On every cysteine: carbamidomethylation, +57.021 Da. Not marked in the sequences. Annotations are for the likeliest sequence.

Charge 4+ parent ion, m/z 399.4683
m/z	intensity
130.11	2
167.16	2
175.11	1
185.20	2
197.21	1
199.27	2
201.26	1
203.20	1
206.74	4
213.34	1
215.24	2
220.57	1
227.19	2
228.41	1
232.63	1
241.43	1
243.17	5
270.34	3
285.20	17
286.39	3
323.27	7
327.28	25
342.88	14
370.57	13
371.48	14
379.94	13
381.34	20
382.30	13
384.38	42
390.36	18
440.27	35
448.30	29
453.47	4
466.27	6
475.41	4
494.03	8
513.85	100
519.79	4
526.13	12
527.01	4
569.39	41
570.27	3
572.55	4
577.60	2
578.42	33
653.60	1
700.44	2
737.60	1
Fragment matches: 448.30 is y8++, 513.85 is y9++, 342.88 is y9+++, 578.42 is y10++, 327.28 is b3, 440.27 is b4, 569.39 is b5, 285.20 is b5++, 130.11 is y1-NH3, 570.27 is b5 13C
Possible peptides:
#1 RVAIEMASPLGWHK (good)
Intensity explained: 57%
Bond coverage: 4 of 13
Precursor neutral mass: 1593.844 Da
Order taken from the database: R1-A3, A7-K14

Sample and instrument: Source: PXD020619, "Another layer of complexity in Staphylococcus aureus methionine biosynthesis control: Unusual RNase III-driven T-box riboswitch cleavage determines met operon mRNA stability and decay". Species sampled: Staphylococcus aureus subsp. aureus str. Newman. Recorded for this sample: strain: Newman; material: cells; medium: chemically defined medium without methionine; treatment: methionine addition after methionine deprivation; dose: 10 mM methionine. Proteins were cut into peptides with trypsin. The fragment scans are low resolution (about ±0.5 m/z).